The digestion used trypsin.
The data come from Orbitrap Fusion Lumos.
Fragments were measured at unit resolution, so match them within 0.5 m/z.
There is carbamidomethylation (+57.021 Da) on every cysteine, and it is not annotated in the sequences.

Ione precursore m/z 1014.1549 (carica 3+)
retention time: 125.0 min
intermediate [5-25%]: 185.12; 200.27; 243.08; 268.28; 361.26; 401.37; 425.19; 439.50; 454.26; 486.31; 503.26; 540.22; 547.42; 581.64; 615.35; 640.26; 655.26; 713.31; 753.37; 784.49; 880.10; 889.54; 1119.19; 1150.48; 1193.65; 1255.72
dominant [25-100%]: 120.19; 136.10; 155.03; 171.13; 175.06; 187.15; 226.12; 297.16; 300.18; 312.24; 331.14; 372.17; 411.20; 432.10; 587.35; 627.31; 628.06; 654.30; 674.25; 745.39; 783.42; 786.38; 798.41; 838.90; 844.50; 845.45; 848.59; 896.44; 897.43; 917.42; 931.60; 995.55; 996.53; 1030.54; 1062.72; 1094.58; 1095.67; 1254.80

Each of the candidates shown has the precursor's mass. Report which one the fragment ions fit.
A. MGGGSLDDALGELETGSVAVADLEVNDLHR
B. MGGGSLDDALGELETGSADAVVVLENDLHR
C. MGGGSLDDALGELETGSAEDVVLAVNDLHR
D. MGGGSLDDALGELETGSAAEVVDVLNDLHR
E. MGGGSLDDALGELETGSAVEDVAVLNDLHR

MGGGSLDDALGELETGSADAVVVLENDLHR (B). Counting the matched b and y ions gives 13 for A, 17 for B, 12 for C, 12 for D and 11 for E.

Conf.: very high
Interpreted peaks: y1 at 175.06, y2 at 312.24, y3 at 425.19, y4 at 540.22, y5 at 654.30, y6 at 783.42, y7 at 896.44, y8 at 995.55, y9 at 1094.58, y10 at 1193.65, y15++ at 798.41, y16++ at 848.59, y20++ at 1062.72, y21++ at 1119.19, b6 at 503.26, b10 at 917.42, b2-H2O at 171.13, b5-H2O at 372.17, b19-H2O++ at 880.10, y6 iso1 at 784.49, y7 iso1 at 897.43, y8 iso1 at 996.53, y9 iso1 at 1095.67